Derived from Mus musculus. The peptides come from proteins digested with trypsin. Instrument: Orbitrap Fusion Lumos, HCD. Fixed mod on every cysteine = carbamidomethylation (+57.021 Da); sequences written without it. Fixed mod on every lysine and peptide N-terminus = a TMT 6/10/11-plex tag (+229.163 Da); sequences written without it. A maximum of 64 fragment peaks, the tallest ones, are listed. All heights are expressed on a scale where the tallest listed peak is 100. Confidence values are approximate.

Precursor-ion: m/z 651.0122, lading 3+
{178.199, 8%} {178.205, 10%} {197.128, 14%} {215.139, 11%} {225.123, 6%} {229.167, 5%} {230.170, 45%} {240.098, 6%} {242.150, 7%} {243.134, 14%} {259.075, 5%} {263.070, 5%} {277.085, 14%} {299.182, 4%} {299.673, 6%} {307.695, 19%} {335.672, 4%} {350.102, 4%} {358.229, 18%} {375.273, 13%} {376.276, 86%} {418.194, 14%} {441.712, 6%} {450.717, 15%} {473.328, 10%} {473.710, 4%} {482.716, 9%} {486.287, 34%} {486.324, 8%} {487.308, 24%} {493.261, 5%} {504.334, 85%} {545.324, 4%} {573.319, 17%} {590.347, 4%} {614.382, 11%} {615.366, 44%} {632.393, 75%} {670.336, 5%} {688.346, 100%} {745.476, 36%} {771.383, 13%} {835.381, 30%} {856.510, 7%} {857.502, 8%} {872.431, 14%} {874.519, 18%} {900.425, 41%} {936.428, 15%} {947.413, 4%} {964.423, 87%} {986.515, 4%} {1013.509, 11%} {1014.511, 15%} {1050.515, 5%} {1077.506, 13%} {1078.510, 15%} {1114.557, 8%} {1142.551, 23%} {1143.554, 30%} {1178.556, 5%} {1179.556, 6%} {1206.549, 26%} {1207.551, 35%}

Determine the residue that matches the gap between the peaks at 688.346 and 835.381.
Gap 147.035: methionine (M) with oxidation, residue mass 147.035.

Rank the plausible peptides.
1) QQSDM(+15.99)ELEIQQK (secure, 99%)

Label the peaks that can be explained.
* 215.14 = int(EL-CO)
* 225.12 = int(EL-H2O)
* 230.17 = tag ion
* 242.15 = int(IQ)
* 243.13 = int(EL)
* 259.08 = int(M(+15.99)E-H2O)
* 263.07 = int(DM(+15.99))
* 277.09 = int(M(+15.99)E)
* 350.10 = int(SDM(+15.99))
* 358.23 = b1
* 376.28 = y1
* 486.29 = b2
* 486.32 = y2-H2O
* 487.31 = y2-NH3
* 504.33 = y2
* 545.32 = a3
* 573.32 = b3
* 614.38 = y3-H2O
* 615.37 = y3-NH3
* 632.39 = y3
* 670.34 = b4-H2O
* 688.35 = b4
* 745.48 = y4
* 771.38 = b5-CH4SO
* 835.38 = b5
* 856.51 = y5-H2O
* 874.52 = y5
* 900.43 = b6-CH4SO
* 936.43 = a6
* 964.42 = b6
* 1013.51 = b7-CH4SO
* 1077.51 = b7
* 1078.51 = b7 M+1
* 1142.55 = b8-CH4SO
* 1143.55 = b8-CH4SO M+1
* 1178.56 = a8
* 1179.56 = a8 M+1
* 1206.55 = b8
* 1207.55 = b8 M+1

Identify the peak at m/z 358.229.
m/z: 358.229 | Ion: b1 | Description: the first residue (Q), charge 1+

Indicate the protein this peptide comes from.
Isoleucine--tRNA ligase, mitochondrial (Iars2, Q8BIJ6), residues 79 to 90.

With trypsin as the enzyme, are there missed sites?
Zero missed sites.

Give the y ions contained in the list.
y1, y2, y3, y4 and y5.